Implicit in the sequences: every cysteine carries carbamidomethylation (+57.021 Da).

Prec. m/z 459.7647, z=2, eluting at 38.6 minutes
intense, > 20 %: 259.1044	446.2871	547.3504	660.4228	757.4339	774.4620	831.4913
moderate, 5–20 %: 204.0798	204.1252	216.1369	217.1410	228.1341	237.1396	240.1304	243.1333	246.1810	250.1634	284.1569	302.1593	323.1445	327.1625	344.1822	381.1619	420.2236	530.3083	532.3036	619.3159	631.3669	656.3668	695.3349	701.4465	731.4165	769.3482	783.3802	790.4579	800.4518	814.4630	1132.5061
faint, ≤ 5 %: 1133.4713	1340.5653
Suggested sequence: SGNITSLVK (prob. 99%)
Chemical formula: C39H71N11O14 | Mass error: -3.6 ppm | Share of listed intensity explained: 51% | Measured neutral mass: 917.515 Da | Stretches of unproven order: T5-L7, V8-K9
Peak identities: y2 246.1810, y5 547.3504, y6 660.4228, y7 774.4620, y8 831.4913, b3 259.1044, y5-17 530.3083, y7-17 757.4339, y8-17 814.4630, internal NI 228.1341

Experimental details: Sampled organism(s): Oncorhynchus mykiss. Posterior intestinal mucosa scraped, pooled from 3 fish, lysed in urea/thiourea/CHAPS buffer, FASP digestion with trypsin/Lys-C, iRT peptides spiked; microflow C18 LC on TripleTOF 5600+, information-dependent acquisition (Top-40) for library, SWATH for quantification. Sample details: material: posterior intestinal mucosa; treatment: Yersinia ruckeri biotype 1 (CSF007-82) bath exposure; time: 3 days post exposure; extract: FASP tryptic digest. Proteins were subjected to digestion with trypsin. MS instrument: TripleTOF 5600.